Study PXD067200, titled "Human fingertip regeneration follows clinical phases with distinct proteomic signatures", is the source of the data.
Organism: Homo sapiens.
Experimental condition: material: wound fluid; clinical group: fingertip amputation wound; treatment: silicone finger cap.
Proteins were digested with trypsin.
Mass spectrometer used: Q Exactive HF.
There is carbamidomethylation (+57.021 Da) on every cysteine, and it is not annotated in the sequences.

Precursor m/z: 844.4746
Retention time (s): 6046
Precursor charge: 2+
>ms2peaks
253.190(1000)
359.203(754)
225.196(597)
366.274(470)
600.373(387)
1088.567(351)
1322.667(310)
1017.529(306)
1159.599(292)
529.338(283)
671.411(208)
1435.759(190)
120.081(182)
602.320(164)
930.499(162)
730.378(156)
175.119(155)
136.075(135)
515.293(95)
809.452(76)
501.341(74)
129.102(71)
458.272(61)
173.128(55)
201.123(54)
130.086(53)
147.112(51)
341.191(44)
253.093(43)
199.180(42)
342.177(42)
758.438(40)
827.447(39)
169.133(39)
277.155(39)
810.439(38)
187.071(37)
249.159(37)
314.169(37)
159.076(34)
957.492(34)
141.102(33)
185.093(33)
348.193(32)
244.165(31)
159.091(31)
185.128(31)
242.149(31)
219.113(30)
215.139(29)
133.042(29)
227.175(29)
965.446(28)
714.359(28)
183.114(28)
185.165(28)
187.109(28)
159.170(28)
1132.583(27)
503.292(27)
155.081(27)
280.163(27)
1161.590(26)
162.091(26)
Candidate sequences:
1. [Delta:H(2)C(2)]-LLIYAASSLQSGVPSR [very likely]
PTMs: an acetaldehyde adduct on the N-terminus; Calculated mass: 1686.9305 Da; Bond coverage: 12 of 15; Measured neutral mass: 1686.935 Da
Fragment annotation:
175.12	y1
359.20	y3
458.27	y4
515.29	y5
602.32	y6
730.38	y7
930.50	y9
1017.53	y10
1088.57	y11
1159.60	y12
1322.67	y13
1435.76	y14
253.19	b2
366.27	b3
529.34	b4
600.37	b5
671.41	b6
758.44	b7
341.19	y3-18
342.18	y3-17
225.20	a2
501.34	a4
159.08	int(AS)
173.13	int(SL-28)
183.11	int(SL-18)
185.09	int(PS)
199.18	int(LI-28)
201.12	int(SL)
227.18	int(LI)
242.15	int(LQ)
249.16	int(IY-28)
277.16	int(IY)
348.19	int(IYA)
136.08	imm Y